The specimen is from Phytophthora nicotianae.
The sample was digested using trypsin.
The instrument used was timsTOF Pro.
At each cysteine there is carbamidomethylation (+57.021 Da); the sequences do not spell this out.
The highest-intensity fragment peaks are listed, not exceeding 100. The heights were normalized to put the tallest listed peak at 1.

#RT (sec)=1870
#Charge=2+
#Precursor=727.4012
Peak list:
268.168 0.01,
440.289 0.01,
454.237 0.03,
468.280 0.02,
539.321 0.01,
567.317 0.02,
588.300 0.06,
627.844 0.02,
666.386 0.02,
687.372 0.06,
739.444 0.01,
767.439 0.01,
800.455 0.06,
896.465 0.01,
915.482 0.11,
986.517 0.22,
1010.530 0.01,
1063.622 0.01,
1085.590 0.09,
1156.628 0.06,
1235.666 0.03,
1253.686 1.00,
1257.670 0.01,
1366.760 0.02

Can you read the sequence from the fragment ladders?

The precursor appears at m/z 727.4012 with charge 2+; its neutral mass is 1452.788 Da.

Reading the y ions from the C-terminus, with water plus a proton (19.018) as the start:
y? 588.300: +569.282 = a gap that this step does not resolve
y? 687.372: +99.072 = V
y? 800.455: +113.083 = L/I
y? 915.482: +115.027 = D
y? 986.517: +71.035 = A
y? 1085.590: +99.073 = V
y? 1156.628: +71.038 = A
y? 1253.686: +97.058 = P
y? 1366.760: +113.074 = L/I
Intact peptide (MH+) less the final y ion: 87.04 = S

b ladder, starting at 1.007 for a proton, read from the N-terminus:
b? 468.280: +467.273 = a gap that this step does not resolve
b? 539.321: +71.041 = A
b? 767.439: +228.118 = possibly D + L/I, or E + V

So far the sequence reads SLPAVADLV<gap 569.282>, with masses in place of the unread parts. Each L may be isoleucine.

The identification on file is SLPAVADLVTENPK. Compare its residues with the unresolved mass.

- TENPK: calculated 569.281, observed 569.282
The peptide's calculated mass is 1452.782 Da.

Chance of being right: 99%
Ion assignments: 1253.686 -> y12, 986.517 -> y9, 915.482 -> y8, 1085.590 -> y10, 588.300 -> y5, 800.455 -> y7, 687.372 -> y6, 1156.628 -> y11, 1235.666 -> y12-18, 468.280 -> b5, 1366.760 -> y13, 567.317 -> internal PAVADL, 268.168 -> internal PAV, 767.439 -> b8, 440.289 -> a5, 539.321 -> b6